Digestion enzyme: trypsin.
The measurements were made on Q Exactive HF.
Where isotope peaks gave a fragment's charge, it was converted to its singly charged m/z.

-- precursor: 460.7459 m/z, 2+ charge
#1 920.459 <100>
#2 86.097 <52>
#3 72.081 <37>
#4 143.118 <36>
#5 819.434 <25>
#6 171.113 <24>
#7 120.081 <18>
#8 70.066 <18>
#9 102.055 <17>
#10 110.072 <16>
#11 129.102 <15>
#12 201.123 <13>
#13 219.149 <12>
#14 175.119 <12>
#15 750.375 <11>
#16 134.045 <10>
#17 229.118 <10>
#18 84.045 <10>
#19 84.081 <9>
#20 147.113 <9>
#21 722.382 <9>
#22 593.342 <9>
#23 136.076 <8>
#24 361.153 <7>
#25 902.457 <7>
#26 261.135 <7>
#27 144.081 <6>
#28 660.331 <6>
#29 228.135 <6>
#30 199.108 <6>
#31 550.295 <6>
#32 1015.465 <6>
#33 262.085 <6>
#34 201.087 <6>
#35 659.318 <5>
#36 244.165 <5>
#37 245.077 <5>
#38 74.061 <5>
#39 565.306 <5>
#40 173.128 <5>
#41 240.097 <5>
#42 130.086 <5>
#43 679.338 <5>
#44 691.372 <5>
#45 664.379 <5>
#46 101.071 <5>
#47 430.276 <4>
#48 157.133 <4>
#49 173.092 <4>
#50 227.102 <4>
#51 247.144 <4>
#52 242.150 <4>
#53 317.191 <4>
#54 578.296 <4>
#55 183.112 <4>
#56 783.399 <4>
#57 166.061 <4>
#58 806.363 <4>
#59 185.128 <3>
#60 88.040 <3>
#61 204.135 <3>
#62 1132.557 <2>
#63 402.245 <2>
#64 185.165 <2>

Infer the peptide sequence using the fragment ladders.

A precursor at m/z 460.7459 with charge 2+ means a neutral mass of 919.477 Da.

y series read C-terminus first; origin at water plus a proton (19.018):
y1 175.119: +156.101 = R
y3 317.191: +142.072 = a mass that would fit A + A
y4 430.276: +113.085 = L/I
y5 593.342: +163.066 = Y
y6 722.382: +129.040 = E
y7 819.434: +97.052 = P
From the last y ion up to MH+: 101.05 = T

Sequence with mass gaps: TPEYL<gap 142.072>R. L is written for L/I.

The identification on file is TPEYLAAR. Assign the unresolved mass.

AA weighs 142.074, for the gap of 142.072.
Whole peptide: calculated 919.476 Da, measured 919.477.

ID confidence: firm, 99%
Fragment matches:
- 70.066: imm. P
- 74.061: a1
- 84.045: imm. E-H2O
- 86.097: imm. L/I
- 102.055: imm. E
- 136.076: imm. Y
- 171.113: a2
- 175.119: y1
- 199.108: b2
- 317.191: y3
- 430.276: y4
- 593.342: y5
- 722.382: y6
- 819.434: y7